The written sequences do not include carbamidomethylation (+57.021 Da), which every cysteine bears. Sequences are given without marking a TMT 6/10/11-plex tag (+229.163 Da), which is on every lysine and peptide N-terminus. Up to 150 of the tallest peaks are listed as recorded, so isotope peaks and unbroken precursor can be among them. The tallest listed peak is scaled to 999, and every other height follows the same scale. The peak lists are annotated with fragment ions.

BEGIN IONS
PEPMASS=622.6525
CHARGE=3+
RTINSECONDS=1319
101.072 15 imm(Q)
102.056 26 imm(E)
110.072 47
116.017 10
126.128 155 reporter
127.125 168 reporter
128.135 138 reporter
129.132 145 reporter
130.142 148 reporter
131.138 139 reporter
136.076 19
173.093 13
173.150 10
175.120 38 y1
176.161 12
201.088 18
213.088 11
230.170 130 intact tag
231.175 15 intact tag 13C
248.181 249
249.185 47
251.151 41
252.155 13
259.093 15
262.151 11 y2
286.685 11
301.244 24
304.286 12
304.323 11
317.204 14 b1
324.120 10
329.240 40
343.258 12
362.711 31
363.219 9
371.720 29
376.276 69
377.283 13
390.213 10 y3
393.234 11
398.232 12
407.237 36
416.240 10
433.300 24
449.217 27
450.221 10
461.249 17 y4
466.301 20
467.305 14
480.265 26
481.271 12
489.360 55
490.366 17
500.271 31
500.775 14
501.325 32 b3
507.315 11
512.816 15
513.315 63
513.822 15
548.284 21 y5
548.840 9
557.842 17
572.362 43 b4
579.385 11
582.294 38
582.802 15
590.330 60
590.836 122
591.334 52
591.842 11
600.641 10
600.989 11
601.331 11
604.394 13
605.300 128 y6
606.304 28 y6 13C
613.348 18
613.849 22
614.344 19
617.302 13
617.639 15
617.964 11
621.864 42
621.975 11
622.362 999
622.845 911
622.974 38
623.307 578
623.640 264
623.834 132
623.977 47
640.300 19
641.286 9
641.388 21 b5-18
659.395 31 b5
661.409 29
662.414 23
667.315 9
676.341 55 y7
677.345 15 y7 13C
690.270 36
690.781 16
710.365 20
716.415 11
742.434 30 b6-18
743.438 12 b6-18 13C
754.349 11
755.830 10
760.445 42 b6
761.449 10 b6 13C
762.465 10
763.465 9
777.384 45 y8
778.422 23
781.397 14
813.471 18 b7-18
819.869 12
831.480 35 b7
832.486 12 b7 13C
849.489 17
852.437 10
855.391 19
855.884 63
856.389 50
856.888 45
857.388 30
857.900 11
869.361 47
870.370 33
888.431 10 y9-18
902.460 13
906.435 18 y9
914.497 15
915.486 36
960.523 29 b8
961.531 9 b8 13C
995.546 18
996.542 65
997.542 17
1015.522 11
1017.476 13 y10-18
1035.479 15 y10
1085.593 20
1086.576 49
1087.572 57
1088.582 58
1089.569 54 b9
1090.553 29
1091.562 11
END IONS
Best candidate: SLAASTAEETAGSAQSR (99%)
Theoretical neutral mass: 1864.9329 Da
Error: +1.5 ppm
Matched intensity: 25%
Source protein: Laminin subunit beta-2 (Lamb2, P15800)
Protein's organism: Rattus norvegicus
Termini: one end was not made by the enzyme
Stretches of unproven order: L2-A3

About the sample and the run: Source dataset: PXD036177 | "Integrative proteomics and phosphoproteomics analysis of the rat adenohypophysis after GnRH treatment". The material is from Rattus norvegicus. The peptides result from digestion with trypsin. Fragment spectra were generated by HCD and measured on Q Exactive HF.